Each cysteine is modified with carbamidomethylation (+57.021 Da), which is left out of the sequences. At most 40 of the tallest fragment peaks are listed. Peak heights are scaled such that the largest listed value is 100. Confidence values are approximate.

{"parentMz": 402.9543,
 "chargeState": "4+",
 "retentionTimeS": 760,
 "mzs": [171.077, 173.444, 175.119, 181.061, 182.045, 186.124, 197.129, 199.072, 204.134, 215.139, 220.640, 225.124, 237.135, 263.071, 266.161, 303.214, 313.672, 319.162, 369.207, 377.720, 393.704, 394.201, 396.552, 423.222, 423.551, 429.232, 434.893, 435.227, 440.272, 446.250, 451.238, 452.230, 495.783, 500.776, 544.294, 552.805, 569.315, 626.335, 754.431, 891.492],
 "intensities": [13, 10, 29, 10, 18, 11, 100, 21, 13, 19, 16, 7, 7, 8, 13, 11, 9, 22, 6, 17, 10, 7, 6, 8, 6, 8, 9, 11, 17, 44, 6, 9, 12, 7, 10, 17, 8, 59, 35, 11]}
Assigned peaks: 175.119 (y1 +R), 303.214 (y2 +K), 440.272 (y3 +H), 220.640 (y3(2+)), 569.315 (y4 +E), 626.335 (y5 +G), 313.672 (y5(2+)), 754.431 (y6 +K), 377.720 (y6(2+)), 891.492 (y7 +H), 446.250 (y7(2+)), 495.783 (y8(2+) +V), 552.805 (y9(2+) +N), 369.207 (y6-NH3(2+)), 544.294 (y9-NH3(2+)), 225.124 (b2-H2O), 215.139 (a2), 186.124 (KG internal), 237.135 (VH internal), 263.071 (DM(ox) internal), 266.161 (HK internal)
First choice: EIDM(ox)NVHKGEHKR
Confidence: confident
PTMs: oxidation on M4 | Explained intensity: 55% | Cleavages seen: 9 of 12 | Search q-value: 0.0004 | Protein's organism: Fusobacterium nucleatum | Precursor neutral mass: 1607.788 Da | Residues whose order the peaks leave open: E1-M4

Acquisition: Organism of origin: Fusobacterium nucleatum subsp. nucleatum ATCC 23726. Experimental condition: strain: ATCC 23726. Digested with trypsin. Spectra were recorded on Orbitrap Fusion using HCD fragmentation.